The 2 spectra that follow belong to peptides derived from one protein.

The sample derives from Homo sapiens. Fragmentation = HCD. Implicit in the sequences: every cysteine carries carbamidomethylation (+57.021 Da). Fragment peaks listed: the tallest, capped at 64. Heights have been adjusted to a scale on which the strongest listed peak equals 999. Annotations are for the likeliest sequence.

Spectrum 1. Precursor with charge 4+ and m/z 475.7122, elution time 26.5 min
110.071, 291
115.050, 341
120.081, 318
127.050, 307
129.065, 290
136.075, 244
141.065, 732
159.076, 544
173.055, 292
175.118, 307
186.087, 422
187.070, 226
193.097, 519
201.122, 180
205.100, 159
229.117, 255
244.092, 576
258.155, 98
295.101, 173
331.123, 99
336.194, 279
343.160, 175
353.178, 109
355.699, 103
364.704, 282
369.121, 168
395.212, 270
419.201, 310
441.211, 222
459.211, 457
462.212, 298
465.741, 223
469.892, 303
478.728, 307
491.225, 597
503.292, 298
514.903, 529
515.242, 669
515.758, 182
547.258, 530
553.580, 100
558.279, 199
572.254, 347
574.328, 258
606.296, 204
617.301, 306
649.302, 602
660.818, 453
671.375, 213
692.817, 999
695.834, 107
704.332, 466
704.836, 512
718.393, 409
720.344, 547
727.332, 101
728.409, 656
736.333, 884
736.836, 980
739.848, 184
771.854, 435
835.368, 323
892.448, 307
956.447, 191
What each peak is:
y1 +R	175.118
y3 +HM[+15.9949]	459.211
y4 +V	558.279
y5++ +F	353.178
y8 +GGH	956.447
y8++	478.728
y9++ +H	547.258
y11++ +GF	649.302
y12++ +S	692.817
y12+++	462.212
y13++ +S	736.333
y13+++	491.225
y14++ +A	771.854
y14+++	514.903
y16+++ +GD	572.254
b2 +GG	115.050
b3 +A	186.087
y2-CH4SO	258.155
y3-CH4SO	395.212
y8-CH4SO	892.448
y11-CH4SO++	617.301
y12-CH4SO++	660.818
y13-CH4SO++	704.332
y13-H2O++	727.332
y14-CH4SO++	739.848
int AGD	244.092
int GDAS	331.123
immonium H	110.071
immonium F	120.081
y14+++ 13C	515.242
y13-CH4SO++ 13C	704.836
y13++ 13C	736.836
Candidate: GGAGDASSGFHGGHFVHM[+15.9949]R
Conf.: firm
Other contenders: none

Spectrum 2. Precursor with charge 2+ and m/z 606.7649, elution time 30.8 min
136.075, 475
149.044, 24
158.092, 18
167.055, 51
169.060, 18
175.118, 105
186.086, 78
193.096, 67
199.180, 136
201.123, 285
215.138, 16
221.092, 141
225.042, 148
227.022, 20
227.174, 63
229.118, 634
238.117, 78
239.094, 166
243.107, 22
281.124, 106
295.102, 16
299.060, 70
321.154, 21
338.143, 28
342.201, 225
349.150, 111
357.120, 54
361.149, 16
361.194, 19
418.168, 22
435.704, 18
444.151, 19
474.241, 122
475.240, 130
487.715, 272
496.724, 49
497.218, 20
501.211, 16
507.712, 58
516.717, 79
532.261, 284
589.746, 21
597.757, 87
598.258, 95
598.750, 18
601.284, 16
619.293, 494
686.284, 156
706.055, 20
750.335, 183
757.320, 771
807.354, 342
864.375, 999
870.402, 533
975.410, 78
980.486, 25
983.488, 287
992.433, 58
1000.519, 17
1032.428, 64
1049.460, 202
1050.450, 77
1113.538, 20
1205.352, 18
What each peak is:
y1 +R	175.118
y2 +W	361.194
y4 +GG	475.240
y5 +G	532.261
y6 +S	619.293
y7 +M	750.335
y8 +G	807.354
y9 +G	864.375
y10 +Q	992.433
y10++	496.724
y11 +G	1049.460
b2 +YG	221.092
b3 +Q	349.150
y1-NH3	158.092
y6-H2O	601.284
y10-NH3	975.410
y10-H2O++	487.715
y11-NH3	1032.428
y11-NH3++	516.717
a2	193.096
a3	321.154
parent-H2O++	597.757
int GQ	186.086
int GQG	243.107
immonium Y	136.075
parent-H2O++ 13C	598.258
Candidate: YGQGGMSGGGWR
Conf.: firm
Other contenders: none

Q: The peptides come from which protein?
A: Heterogeneous nuclear ribonucleoprotein H3 (HNRNPH3, P31942).

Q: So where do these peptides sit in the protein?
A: GGAGDASSGFHGGHFVHMR (182-200), YGQGGMSGGGWR (332-343).

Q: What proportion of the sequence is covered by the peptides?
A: 31 of its 346 residues (9%).